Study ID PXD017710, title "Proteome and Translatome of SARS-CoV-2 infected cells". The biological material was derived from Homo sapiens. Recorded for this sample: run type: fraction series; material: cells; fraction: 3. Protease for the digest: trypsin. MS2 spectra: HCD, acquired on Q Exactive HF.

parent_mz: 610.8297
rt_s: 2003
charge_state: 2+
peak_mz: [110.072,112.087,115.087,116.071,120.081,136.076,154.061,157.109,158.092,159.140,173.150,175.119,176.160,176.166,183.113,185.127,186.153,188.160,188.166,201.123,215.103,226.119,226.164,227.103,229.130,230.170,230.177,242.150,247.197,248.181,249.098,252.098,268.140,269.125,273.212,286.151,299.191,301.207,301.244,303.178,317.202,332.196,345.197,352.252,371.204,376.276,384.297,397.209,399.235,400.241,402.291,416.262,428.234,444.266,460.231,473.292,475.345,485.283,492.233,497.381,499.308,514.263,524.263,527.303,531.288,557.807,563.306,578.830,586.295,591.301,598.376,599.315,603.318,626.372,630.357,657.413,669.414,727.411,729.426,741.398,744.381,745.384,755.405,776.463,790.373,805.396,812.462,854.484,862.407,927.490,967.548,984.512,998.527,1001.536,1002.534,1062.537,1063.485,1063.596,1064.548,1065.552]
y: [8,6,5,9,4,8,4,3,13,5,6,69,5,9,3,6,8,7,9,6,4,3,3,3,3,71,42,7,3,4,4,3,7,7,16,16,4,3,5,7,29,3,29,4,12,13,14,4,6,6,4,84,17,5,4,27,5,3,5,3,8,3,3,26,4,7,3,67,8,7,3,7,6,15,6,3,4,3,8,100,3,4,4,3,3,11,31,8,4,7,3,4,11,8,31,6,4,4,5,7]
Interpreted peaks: y1+ (175.119); y2+ (303.178); y3+ (416.262); y4+ (531.288); y5+ (630.357); y6+ (729.426); b1+ (345.197); b2+ (492.233); b3+ (591.301); b5+ (805.396); y1-H2O+ (157.109); y1-NH3+ (158.092); y2-NH3+ (286.151); y3-NH3+ (399.235); y4-NH3+ (514.263); y7-CH4SO+ (812.462); b2-CH4SO+ (428.234); b3-CH4SO+ (527.303); b4-CH4SO+ (626.372); b5-CH4SO+ (741.398); b6-CH4SO+ (854.484); a1+ (317.202); a3+ (563.306); precursor-CH4SO++ (578.830); Imm-R-NH3 (112.087); whole tag (230.170)
Top candidate: [TMT6plex]-DM[Oxidation]VVDIQR (confident)
Formula: C48[13C]4H90N13[15N]O17S
Precursor mass error: +1.2 ppm
Matched intensity: 57%
Bonds covered: 7 of 7
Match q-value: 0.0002
Protein: Nuclear migration protein nudC (NUDC, Q9Y266)
Protein positions: 197-204
Protein's organism: Homo sapiens
Precursor neutral mass: 1219.645 Da